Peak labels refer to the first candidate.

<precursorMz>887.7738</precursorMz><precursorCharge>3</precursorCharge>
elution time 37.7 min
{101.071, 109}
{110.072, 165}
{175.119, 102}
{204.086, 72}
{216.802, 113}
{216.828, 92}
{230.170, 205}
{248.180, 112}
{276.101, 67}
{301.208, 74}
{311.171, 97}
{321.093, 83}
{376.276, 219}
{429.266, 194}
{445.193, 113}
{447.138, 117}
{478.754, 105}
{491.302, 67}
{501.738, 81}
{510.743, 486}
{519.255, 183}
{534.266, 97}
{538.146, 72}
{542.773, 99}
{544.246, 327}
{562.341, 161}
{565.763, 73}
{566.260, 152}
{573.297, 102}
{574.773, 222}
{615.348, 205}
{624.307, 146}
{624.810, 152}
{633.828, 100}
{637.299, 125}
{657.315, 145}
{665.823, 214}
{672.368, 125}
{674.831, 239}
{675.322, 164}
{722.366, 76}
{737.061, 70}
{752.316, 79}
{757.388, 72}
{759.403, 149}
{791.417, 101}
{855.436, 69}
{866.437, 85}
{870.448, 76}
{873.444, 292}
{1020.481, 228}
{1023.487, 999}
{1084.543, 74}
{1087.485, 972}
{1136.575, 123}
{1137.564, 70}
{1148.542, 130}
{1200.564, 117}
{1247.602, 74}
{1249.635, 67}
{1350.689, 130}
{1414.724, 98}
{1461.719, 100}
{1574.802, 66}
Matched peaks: y1 +R at 175.12, y5 at 637.30, y6 +D at 752.32, y7^2+ +H at 445.19, y9 +PT at 1087.49, y9^2+ at 544.25, y10 +I at 1200.56, y12 +TL at 1414.72, y13^2+ +V at 757.39, b1 +(+229.16)-A at 301.21, b2 +Q at 429.27, b3 +W at 615.35, b4 +G at 672.37, b5 +S at 759.40, b6 +N at 873.44, b7 +M(+15.99) at 1020.48, b8 +Q at 1148.54, b9 +V at 1247.60, b11 +TL at 1461.72, b12 +I at 1574.80, y5-CH4SO at 573.30, y9-CH4SO at 1023.49, y10-CH4SO at 1136.58, b6-H2O at 855.44, b8-CH4SO at 1084.54, precursor-CH4SO^3+ at 866.44, immonium Q at 101.07, immonium H at 110.07, cleaved tag at 230.17
Sequence: (+229.16)-AQWGSNM(+15.99)QVTLIPTHDSEVM(+15.99)R
Probability: 99%
Competing matches: n/a
Modified residues: a TMT 6/10/11-plex tag on the N-terminus, oxidation on M7 and oxidation on M20; Precursor mass error: +4.0 ppm; Share of listed intensity explained: 55%; Bonds covered: 15 of 20; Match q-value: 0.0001; Protein: Microtubule-associated protein 1B (Map1b, P15205); Protein positions: 2403-2423; Observed mass: 2660.300 Da

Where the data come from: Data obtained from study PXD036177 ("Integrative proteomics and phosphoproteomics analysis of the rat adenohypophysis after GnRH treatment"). The biological source of the sample is Rattus norvegicus. Recorded for this sample: material: adenohypophysis; multiplexed conditions: negative control and GnRH (gonadorelin) treated. Digestion: trypsin. For these measurements the instrument was Q Exactive HF and fragmentation was done by HCD.